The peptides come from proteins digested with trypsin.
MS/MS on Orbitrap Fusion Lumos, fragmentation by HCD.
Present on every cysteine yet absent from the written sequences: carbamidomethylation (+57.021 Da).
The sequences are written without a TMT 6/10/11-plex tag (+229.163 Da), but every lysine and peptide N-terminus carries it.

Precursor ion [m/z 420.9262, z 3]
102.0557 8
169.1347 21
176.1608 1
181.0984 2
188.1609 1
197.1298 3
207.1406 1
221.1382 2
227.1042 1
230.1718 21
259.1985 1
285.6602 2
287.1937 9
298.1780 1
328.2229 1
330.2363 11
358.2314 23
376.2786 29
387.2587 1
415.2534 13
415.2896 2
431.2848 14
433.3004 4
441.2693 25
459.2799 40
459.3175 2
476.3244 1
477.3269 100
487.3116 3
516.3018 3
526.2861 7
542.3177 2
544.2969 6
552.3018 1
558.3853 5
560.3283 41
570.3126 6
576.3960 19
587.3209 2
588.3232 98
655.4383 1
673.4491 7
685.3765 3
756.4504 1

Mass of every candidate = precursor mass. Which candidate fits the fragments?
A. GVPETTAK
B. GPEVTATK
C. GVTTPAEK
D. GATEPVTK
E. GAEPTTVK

Best fit: D
Matched b and y fragment ions: 2 for A, 3 for B, 4 for C, 9 for D and 5 for E.

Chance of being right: 99%
Interpreted peaks: Imm-E at 102.0557 | int PV-28 at 169.1347 | int PV at 197.1298 | int EP at 227.1042 | intact tag at 230.1718 | a1 at 259.1985 | b1 at 287.1937 | int PVT at 298.1780 | y4-18^2 at 328.2229 | a2 at 330.2363 | b2 at 358.2314 | y1 at 376.2786 | precursor-17^3 at 415.2534 | a3 at 431.2848 | b3-18 at 441.2693 | b3 at 459.2799 | y2-18 at 459.3175 | y2 at 477.3269 | y3-18 at 558.3853 | a4 at 560.3283 | b4-18 at 570.3126 | y3 at 576.3960 | b4 at 588.3232 | y4-18 at 655.4383 | y4 at 673.4491 | b5 at 685.3765